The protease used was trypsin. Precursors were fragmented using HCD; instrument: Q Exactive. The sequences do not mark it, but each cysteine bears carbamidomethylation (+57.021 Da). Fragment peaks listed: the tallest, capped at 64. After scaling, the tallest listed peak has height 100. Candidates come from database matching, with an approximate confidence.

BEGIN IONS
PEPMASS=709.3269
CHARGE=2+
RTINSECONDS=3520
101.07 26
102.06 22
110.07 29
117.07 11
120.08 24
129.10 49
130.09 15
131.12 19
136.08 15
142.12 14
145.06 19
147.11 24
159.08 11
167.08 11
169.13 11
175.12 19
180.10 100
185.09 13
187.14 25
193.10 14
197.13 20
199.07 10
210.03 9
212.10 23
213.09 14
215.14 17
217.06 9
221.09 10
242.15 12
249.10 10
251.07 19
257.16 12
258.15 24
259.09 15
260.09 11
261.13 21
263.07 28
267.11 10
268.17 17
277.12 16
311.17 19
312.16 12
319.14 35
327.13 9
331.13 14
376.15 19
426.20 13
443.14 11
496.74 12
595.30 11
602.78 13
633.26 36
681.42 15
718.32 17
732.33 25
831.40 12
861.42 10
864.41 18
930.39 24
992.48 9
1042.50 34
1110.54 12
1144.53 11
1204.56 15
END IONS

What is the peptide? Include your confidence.
IM[Oxidation]DPNVVGQEHY 0.99

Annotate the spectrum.
y2 at 319.14 | y5 at 633.26 | y6 at 732.33 | y7 at 831.40 | y9 at 1042.50 | b2 at 261.13 | b3 at 376.15 | b2-CH4SO at 197.13 | b3-CH4SO at 312.16 | imm. Q at 101.07 | imm. E at 102.06 | imm. H at 110.07 | imm. Y at 136.08

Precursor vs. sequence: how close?
m/z calculated: 709.3245. Resulting error: +3.4 ppm.

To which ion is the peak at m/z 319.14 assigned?
m/z 319.14 = y2; the last 2 residues (HY), charge 1+.

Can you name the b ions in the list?
b2 and b3.

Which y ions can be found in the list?
y2, y5, y6, y7 and y9.